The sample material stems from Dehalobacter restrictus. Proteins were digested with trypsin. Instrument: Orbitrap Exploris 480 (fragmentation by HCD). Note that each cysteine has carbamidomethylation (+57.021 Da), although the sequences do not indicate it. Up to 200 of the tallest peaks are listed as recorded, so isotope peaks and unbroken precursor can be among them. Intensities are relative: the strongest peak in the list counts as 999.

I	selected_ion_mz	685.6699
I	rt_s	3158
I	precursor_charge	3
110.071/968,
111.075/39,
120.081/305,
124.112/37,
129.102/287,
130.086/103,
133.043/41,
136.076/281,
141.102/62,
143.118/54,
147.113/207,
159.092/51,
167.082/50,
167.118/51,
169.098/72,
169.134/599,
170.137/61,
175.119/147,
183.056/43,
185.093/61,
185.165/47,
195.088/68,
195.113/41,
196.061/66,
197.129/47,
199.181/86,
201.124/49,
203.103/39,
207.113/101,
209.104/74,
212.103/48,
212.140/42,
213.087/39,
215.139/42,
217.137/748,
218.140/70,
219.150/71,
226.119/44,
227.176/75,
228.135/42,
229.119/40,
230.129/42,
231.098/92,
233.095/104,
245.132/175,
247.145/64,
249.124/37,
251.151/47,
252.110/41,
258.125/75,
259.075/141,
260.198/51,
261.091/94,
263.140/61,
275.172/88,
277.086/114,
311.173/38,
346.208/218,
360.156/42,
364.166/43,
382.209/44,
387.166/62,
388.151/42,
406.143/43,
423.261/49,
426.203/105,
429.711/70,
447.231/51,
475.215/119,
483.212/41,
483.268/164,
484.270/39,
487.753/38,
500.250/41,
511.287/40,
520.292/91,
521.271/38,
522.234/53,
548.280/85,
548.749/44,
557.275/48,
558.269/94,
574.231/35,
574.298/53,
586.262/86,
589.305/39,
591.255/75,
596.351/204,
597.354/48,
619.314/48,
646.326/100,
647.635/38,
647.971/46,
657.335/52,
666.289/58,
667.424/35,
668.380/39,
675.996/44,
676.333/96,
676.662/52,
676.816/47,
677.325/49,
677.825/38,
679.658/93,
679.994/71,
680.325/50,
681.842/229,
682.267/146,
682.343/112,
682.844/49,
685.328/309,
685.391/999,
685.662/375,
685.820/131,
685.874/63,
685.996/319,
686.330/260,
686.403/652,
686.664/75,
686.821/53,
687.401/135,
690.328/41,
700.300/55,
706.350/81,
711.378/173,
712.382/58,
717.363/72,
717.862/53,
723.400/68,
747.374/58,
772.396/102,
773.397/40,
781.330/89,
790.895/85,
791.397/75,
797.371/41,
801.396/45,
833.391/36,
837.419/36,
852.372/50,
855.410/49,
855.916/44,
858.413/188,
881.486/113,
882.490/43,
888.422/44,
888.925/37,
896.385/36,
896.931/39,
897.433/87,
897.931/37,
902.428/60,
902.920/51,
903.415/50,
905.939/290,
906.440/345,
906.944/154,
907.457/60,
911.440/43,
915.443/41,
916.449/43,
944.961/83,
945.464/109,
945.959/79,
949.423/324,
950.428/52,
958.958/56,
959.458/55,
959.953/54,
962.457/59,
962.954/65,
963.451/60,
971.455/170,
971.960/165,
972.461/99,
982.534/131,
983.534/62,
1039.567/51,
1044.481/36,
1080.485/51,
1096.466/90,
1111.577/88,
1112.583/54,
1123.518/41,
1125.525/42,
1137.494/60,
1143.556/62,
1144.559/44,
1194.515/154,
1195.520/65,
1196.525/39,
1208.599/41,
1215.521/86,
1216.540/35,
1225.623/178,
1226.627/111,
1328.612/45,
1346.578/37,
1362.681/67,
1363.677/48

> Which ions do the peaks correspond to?
110.071: imm(H); 111.075: imm(H) isotope; 120.081: imm(F); 129.102: y1-H2O; 130.086: y1-NH3; 147.113: y1; 201.124: y2-NH3; 203.103: internal-TE-CO; 209.104: internal-AH; 213.087: internal-TE-H2O; 217.137: a2; 218.140: a2 isotope; 229.119: internal-ID; 231.098: internal-TE; 233.095: internal-MT; 245.132: b2; 251.151: internal-IH; 252.110: internal-HN; 275.172: y3; 346.208: y4; 483.268: y5; 484.270: y5 isotope; 596.351: y6; 597.354: y6 isotope; 681.842: y13 2+; 682.343: y13 2+ isotope; 682.844: y13 2+ 2nd isotope; 711.378: y7; 712.382: y7 isotope; 717.363: y14 2+; 717.862: y14 2+ isotope; 790.895: y15 2+; 791.397: y15 2+ isotope; 855.410: b15 2+; 855.916: b15 2+ isotope; 881.486: y9; 882.490: y9 isotope; 896.931: y17-H2O 2+; 897.433: y17-NH3 2+; 897.931: y17-NH3 2+ isotope; 905.939: y17 2+; 906.440: y17 2+ isotope; 906.944: y17 2+ 2nd isotope; 962.457: y18-H2O 2+; 962.954: y18-H2O 2+ isotope; 963.451: y18-H2O 2+ 2nd isotope; 971.455: y18 2+; 971.960: y18 2+ isotope; 972.461: y18 2+ 2nd isotope; 982.534: y10; 983.534: y10 isotope; 1111.577: y11; 1112.583: y11 isotope; 1208.599: y12-NH3; 1225.623: y12; 1226.627: y12 isotope; 1362.681: y13; 1363.677: y13 isotope

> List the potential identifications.
#1 IMTEFAHNETGIDIHAGAK (confidence 99%)
Likely also present: IIVENPEEVAEK [z=2] - 227.176: b2; 801.396: y7; 915.443: y8; 1044.481: y9; 1143.556: y10